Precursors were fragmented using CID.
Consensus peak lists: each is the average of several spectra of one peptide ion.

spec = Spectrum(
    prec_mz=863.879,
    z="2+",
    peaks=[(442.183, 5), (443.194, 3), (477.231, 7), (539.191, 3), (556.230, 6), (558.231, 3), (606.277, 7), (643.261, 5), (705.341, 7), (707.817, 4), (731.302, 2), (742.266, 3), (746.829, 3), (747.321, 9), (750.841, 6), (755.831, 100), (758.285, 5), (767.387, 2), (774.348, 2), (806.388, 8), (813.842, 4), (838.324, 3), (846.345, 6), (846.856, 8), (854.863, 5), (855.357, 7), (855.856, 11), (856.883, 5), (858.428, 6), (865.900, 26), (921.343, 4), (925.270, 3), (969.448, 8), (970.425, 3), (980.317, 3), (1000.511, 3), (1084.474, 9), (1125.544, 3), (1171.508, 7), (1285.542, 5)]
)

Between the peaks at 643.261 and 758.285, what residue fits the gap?
Spacing 115.024 -> aspartate (D), residue mass 115.027.

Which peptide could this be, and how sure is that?
TDPQNSDYTVESGASR
Confidence: 0.99

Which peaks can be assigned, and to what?
y14²⁺ 755.831
precursor-NH3²⁺ M+1 855.856
y10 1084.474
y14-NH3²⁺ 747.321
y8 806.388
y9 969.448
y5 477.231
y7 705.341
precursor-NH3²⁺ 855.357
y6 606.277
y11 1171.508
b5 556.230
b4 442.183
b7 758.285
y12 1285.542
precursor-H2O²⁺ 854.863
b6 643.261
b8 921.343
b4 M+1 443.194
y14-H2O²⁺ 746.829

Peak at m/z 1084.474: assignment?
Assignment for m/z 1084.474: y10, i.e. the last 10 residues (DYTVESGASR), charge 1+.

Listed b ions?
b4, b5, b6, b7 and b8.